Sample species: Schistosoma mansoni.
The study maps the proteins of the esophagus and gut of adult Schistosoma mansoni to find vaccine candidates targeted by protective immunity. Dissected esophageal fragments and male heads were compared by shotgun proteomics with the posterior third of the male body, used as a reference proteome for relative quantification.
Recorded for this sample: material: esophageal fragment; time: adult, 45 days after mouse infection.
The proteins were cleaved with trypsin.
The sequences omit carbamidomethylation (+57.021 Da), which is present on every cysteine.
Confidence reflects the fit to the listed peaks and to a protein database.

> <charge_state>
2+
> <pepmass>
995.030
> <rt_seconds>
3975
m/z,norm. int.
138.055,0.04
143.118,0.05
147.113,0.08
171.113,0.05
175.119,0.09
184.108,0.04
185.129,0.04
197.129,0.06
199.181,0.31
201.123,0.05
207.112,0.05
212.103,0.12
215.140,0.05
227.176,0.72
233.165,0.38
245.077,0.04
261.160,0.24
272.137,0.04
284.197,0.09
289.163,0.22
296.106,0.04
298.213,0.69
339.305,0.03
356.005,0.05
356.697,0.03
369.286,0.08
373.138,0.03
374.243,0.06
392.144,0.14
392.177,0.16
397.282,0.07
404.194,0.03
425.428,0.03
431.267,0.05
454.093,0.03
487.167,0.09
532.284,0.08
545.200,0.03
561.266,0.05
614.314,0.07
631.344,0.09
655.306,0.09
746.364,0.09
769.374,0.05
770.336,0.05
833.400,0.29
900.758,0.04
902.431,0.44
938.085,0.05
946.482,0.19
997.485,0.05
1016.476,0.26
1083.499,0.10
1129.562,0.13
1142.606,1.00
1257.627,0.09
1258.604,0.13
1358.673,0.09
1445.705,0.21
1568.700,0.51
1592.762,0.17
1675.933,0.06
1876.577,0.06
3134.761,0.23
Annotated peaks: 147.113: y1, 261.160: y2, 374.243: y3, 631.344: y5, 746.364: y6, 833.400: y7, 946.482: y8, 1142.606: y10, 1257.627: y11, 1358.673: y12, 1445.705: y13, 1592.762: y14, 227.176: b2, 298.213: b3, 397.282: b4, 614.314: y5-NH3, 199.181: a2, 369.286: a4, 143.118: internal-AV-CO, 171.113: internal-AV, 185.129: internal-LA, 197.129: internal-PV, 201.123: internal-LS, 284.197: internal-LAV, 373.138: internal-DQE, 431.267: internal-LAVF
Plausible peptides:
#1 ILAVFSTDPVLSDQELNK | 99%
PTMs: none
Elemental formula: C89H145N21O30
Theoretical neutral mass: 1988.0466 Da
Share of listed intensity explained: 55%
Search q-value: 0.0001
Source protein: Complex I assembly factor TIMMDC1, mitochondrial (G4VH19)